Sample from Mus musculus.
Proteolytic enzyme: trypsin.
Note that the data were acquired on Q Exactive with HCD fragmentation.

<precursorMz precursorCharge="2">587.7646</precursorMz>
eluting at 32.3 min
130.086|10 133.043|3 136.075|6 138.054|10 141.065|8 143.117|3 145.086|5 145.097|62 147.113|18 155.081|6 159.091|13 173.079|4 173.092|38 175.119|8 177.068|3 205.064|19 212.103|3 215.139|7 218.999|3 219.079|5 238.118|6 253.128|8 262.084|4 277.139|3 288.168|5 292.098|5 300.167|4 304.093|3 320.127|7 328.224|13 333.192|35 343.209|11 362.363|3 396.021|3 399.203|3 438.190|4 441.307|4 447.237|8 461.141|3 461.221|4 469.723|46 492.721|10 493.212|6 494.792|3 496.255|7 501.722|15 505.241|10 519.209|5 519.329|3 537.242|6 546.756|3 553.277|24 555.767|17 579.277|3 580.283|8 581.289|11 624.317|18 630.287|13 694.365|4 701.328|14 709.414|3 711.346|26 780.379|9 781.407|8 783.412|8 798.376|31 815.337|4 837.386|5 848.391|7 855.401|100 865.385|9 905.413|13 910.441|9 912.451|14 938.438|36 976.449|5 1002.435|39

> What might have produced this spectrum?
TAM[Oxidation]GSSAGYWK [almost certain]

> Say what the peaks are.
y1	147.11
y2	333.19
y3	496.26
y4	553.28
y5	624.32
y6	711.35
y7	798.38
y8	855.40
y9	1002.44
y9^2	501.72
y10^2	537.24
b2	173.09
b3	320.13
y1-NH3	130.09
y8-H2O	837.39
y9-CH4SO	938.44
y9-CH4SO^2	469.72
y9-H2O^2	492.72
y9-NH3^2	493.21
y10-CH4SO^2	505.24
b2-H2O	155.08
a2	145.10
precursor-CH4SO^2	555.77
int. M[Oxidation]G-CO	177.07
int. M[Oxidation]G	205.06
int. AM[Oxidation]	219.08
int. M[Oxidation]GS	292.10
Y immonium	136.08
W immonium	159.09

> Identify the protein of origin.
ADAMTS-like protein 4 (Adamtsl4, Q80T21), residues 623 to 633.

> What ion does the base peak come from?
The signal at m/z 855.401 corresponds to y8, namely the last 8 residues (GSSAGYWK), charge 1+.

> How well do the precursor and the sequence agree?
m/z calculated: 587.7635. Resulting error: +1.9 ppm.